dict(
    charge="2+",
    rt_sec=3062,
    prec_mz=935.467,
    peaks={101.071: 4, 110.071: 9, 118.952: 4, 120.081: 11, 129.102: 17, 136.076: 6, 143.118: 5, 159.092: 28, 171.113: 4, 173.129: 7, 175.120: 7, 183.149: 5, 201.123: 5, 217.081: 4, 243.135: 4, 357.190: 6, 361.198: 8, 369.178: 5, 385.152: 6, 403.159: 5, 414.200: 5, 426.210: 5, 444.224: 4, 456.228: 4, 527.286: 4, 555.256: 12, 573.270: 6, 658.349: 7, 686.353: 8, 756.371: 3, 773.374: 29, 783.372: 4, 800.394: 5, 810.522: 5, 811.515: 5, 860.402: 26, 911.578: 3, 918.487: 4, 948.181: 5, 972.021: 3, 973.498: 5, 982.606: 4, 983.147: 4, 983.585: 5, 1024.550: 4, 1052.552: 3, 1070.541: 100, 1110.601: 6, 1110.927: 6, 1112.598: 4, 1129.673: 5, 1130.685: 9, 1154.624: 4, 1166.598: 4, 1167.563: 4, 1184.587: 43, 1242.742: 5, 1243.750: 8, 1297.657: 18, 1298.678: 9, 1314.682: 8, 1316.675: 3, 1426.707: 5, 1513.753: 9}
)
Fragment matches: 143.118 is a2, 159.092 is immonium W, 171.113 is b2, 173.129 is IS-28 internal, 175.120 is y1, 201.123 is IS internal, 217.081 is SE internal, 243.135 is EL internal, 357.190 is b3, 361.198 is y2, 385.152 is WSE-18 internal, 403.159 is WSE internal, 426.210 is b4-18, 444.224 is b4, 555.256 is b5-18, 573.270 is b5, 686.353 is b6, 773.374 is y5, 783.372 is b7-17, 800.394 is b7, 860.402 is y6, 973.498 is y7, 1070.541 is y8, 1167.563 is y9-17, 1184.587 is y9, 1297.657 is y10, 1426.707 is y11, 1513.753 is y12
Top hit: GIWSELNPISPWEWR
Probability correct: 0.99
PTMs: none
Share of listed intensity explained: 65%
Backbone bonds with an ion: 11 of 14
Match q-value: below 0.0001
Protein match: Nuclease (SNase domain protein) (Amuc_0779, B2UQ78)
Residues: 137-151
Observed mass: 1868.919 Da
Stretches of unproven order: G1-I2, P11-E13

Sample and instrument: Species sampled: Akkermansia muciniphila ATCC BAA-835. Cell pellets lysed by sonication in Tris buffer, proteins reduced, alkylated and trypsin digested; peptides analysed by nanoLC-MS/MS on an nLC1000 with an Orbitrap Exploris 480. The sample: strain: MucT (ATCC BAA-835); material: cells; medium: basal medium; treatment: vehicle control; time: 12 h. The proteins underwent trypsin digestion. Acquired on Orbitrap Exploris 480 with HCD.